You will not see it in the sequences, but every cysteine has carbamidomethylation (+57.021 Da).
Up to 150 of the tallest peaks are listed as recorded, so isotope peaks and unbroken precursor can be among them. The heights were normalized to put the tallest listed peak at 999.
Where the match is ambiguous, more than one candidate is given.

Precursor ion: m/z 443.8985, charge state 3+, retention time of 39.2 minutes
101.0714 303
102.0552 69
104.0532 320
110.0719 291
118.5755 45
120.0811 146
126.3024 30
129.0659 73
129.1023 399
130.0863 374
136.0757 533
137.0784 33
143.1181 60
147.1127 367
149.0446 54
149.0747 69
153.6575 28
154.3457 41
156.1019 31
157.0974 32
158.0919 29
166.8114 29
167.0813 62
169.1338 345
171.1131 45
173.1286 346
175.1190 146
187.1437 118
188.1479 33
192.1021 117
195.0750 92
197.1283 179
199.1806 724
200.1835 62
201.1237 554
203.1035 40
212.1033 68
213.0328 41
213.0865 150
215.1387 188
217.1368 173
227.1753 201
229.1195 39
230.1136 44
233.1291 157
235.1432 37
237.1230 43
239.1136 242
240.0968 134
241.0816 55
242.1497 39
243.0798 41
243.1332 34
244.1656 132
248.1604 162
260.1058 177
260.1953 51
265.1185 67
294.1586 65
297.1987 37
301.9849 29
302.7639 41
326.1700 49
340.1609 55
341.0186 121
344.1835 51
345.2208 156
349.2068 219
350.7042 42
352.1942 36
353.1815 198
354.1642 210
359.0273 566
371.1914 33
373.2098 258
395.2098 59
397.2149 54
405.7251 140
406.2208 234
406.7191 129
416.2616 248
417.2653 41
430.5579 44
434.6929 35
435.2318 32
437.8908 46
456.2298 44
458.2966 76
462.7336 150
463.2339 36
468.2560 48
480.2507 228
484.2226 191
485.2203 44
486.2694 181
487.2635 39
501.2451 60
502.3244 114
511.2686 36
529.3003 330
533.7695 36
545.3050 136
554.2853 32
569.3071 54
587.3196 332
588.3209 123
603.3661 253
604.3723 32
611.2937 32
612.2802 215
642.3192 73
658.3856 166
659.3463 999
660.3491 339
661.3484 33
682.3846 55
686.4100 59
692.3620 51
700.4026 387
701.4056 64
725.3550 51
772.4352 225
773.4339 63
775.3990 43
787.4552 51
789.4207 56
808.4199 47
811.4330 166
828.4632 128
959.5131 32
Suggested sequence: QELMQLTHTTK
Est. probability: 0.99
PTMs: none | Elemental formula: C56H96N16O19S | Monoisotopic mass: 1328.6758 Da | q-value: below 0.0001 | Source protein: Large ribosomal subunit protein mL42 (mRpL42, Q7K0A0) | Protein positions: 92-102 | Observed mass: 1328.674 Da | Stretches of unproven order: Q1-L3
Peak identities:
101.0714 a1
102.0552 Imm-E
104.0532 Imm-M
110.0719 Imm-H
129.1023 y1-H2O
130.0863 y1-NH3
147.1127 y1
230.1136 a2
240.0968 b2-H2O
241.0816 b2-NH3
248.1604 y2
294.1586 y5^2
340.1609 int(THT)
349.2068 y3
350.7042 y6^2
353.1815 b3-H2O
354.1642 b3-NH3
371.1914 b3
405.7251 y7-H2O^2
406.2208 y7-NH3^2
406.7191 y7-NH3^2 M+1
437.8908 precursor-H2O^3
468.2560 y4-H2O
480.2507 y8^2
484.2226 b4-H2O
486.2694 y4
569.3071 y5-H2O
587.3196 y5
588.3209 y5 M+1
612.2802 b5-H2O
682.3846 y6-H2O
700.4026 y6
701.4056 y6 M+1
725.3550 b6-H2O
811.4330 y7-NH3
828.4632 y7
959.5131 y8

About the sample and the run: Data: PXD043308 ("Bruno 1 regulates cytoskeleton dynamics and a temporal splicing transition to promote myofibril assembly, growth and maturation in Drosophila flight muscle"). This sample is of Drosophila melanogaster origin. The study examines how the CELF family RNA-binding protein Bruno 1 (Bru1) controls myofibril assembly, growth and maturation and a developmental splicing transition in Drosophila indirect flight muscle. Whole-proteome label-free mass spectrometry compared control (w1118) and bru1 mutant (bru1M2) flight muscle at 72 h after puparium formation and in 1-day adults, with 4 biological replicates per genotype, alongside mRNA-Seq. Conditions of this sample: material: flight muscle. The digesting enzyme was trypsin. Fragmentation: HCD; instrument: Q Exactive HF.